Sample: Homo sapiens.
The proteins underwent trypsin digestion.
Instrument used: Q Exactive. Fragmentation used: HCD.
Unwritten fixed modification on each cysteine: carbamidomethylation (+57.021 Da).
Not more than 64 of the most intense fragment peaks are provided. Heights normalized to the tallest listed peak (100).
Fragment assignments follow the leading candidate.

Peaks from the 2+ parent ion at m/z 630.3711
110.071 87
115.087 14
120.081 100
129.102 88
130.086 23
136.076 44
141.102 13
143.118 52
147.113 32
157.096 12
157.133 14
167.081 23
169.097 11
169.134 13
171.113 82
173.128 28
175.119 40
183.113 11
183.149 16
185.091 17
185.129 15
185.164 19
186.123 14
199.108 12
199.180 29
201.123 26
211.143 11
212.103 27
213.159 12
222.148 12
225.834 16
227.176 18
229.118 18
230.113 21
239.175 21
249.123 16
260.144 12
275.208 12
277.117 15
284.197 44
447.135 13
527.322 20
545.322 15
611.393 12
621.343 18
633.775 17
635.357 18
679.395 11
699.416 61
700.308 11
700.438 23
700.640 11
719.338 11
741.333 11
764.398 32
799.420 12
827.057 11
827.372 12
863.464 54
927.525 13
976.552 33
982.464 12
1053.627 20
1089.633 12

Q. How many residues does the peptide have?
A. Its length is 11 residues.

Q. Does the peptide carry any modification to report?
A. No, there is none to report.

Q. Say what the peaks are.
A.
129.102 → y1-H2O
171.113 → b2
863.464 → y7
143.118 → a2
284.197 → b3
976.552 → y8
764.398 → y6
147.113 → y1
130.086 → y1-NH3
635.357 → y5
545.322 → y9^2
1089.633 → y9
275.208 → y2

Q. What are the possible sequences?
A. {"VALLVETQMKK": "confident"}

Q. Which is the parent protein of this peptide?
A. SWI/SNF complex subunit SMARCC1 (SMARCC1, Q92922), residues 896 to 906 (other genes whose proteins hold it: 1).